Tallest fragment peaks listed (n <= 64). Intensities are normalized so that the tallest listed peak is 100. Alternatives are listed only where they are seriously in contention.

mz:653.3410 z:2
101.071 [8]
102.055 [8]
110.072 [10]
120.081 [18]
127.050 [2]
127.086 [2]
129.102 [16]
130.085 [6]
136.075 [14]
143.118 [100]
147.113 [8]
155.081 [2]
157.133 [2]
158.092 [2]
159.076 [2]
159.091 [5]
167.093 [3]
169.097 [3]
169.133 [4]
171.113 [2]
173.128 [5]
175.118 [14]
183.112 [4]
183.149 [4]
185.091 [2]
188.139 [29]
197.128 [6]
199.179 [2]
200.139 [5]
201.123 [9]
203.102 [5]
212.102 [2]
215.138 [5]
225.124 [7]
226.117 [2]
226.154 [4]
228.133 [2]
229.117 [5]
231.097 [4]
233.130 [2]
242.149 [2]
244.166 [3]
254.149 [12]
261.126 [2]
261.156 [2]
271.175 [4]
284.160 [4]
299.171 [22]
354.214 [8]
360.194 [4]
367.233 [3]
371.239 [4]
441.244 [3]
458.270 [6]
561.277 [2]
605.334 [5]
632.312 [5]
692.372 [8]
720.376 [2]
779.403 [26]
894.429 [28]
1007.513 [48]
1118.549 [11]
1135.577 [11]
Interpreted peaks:
143.118,a1
1007.513,y9
894.429,y8
779.403,y7
299.171,b2
120.081,imm F
175.118,y1
1135.577,y10
1118.549,y10-NH3
201.123,internal LD-CO
101.071,imm Q
692.372,y6
354.214,y3-NH3
458.270,y4
197.128,internal PV
229.117,internal LD
605.334,y5
371.239,y3
271.175,a2
169.133,internal PV-CO
284.160,internal SPV
441.244,y4-NH3
185.091,internal SP
171.113,b1
242.149,internal QL
158.092,y1-NH3
Best match: (cam)-LQLDSSFSPVR
Certainty: 90%
Monoisotopic mass: 1304.6725 Da
Precursor error: -3.8 ppm
Explained intensity: 64%
Bond coverage: 9 of 10
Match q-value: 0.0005
Stretches of unproven order: P9-V10

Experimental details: The proteins were cleaved with trypsin. Measured on Q Exactive (HCD).